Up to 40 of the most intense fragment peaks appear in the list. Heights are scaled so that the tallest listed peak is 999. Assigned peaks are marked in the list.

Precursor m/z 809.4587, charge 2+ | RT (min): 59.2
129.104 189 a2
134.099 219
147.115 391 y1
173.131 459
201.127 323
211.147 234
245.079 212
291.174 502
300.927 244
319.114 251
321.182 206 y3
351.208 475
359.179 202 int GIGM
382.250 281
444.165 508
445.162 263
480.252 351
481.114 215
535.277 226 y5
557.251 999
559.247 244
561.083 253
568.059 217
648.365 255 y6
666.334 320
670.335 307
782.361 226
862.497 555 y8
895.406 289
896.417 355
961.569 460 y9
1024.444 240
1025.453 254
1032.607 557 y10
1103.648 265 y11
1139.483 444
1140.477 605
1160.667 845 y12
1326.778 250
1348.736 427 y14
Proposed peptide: VGIGMGAAVTILDVSSK
P(correct): 99%
Modifications: none; Calculated mass: 1616.8807 Da; Mass error: +13.7 ppm; Cleavages seen: 10 of 16; From protein: Alanine dehydrogenase (ald, A0A7Z8D3I3); Stretches of unproven order: V1-I3, G4-M5, T10-I11, D13-V14

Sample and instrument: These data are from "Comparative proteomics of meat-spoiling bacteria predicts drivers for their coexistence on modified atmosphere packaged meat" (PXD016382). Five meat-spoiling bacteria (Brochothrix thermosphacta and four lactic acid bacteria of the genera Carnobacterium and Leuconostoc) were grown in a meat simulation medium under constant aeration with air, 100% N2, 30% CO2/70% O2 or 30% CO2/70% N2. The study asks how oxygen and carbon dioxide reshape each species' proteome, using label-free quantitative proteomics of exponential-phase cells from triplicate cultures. Conditions of this sample: material: bacterial cells; medium: meat simulation medium; time: exponential growth phase. Proteins were digested with trypsin. Acquisition: HCD on Q Exactive HF-X.